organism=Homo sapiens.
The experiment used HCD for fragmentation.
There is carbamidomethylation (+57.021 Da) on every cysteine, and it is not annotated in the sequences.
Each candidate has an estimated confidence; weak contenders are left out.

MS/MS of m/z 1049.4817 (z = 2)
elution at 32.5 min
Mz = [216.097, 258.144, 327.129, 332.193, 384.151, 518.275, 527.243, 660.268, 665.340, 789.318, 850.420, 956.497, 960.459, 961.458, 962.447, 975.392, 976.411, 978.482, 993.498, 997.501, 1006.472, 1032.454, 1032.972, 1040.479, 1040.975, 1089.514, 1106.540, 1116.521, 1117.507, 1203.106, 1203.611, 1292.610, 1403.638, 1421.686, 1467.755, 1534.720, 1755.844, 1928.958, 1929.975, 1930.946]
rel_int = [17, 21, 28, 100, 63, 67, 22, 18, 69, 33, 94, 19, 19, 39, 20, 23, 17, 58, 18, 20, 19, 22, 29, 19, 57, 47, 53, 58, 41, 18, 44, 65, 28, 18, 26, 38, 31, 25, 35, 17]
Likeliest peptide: QSQGYNQWQQGQFWGQK
Posterior probability: 0.99
Modifications: none
Calculated mass: 2096.9453 Da
Precursor error: +1.7 ppm
Explained intensity: 64%
Bond coverage: 9 of 16
Neutral mass: 2096.949 Da
Residues the ladder does not order: Q1-S2, Q3-Y5, N6-Q7, G11-Q12, G15-K17
Annotation:
| m/z | ion |
|---|---|
| 216.097 | b2 |
| 258.144 | y2-NH3 |
| 327.129 | b3-NH3 |
| 332.193 | y3 |
| 384.151 | b4-NH3 |
| 518.275 | y4 |
| 660.268 | b6-H2O |
| 665.340 | y5 |
| 789.318 | b7-NH3 |
| 850.420 | y7 |
| 961.458 | y8-NH3 |
| 975.392 | b8-NH3 |
| 978.482 | y8 |
| 1040.479 | precursor-H2O++ |
| 1040.975 | precursor-NH3++ |
| 1089.514 | y9-NH3 |
| 1106.540 | y9 |
| 1292.610 | y10 |
| 1403.638 | y11-NH3 |
| 1534.720 | y12 |